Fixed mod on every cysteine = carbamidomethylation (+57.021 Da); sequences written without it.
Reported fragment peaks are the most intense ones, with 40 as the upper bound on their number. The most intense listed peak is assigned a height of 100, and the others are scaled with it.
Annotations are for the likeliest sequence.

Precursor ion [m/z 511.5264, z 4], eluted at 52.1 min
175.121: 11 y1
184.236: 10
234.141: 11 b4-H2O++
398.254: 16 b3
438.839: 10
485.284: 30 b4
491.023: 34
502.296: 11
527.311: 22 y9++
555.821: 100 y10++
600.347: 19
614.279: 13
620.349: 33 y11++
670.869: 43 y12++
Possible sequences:
1) RLQSAM(+15.99)TEGGVVLREPQR	90%
Precursor mass error: +3.6 ppm | Bond coverage: 7 of 17 | Protein's organism: Homo sapiens | Residues the ladder does not order: R1-Q3, A5-M6, G10-Q17

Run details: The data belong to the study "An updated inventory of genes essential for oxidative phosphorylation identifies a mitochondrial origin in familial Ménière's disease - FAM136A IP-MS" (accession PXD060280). Organism: Homo sapiens. Proteins were proteolysed with trypsin. Measured on Orbitrap Exploris 480 (HCD).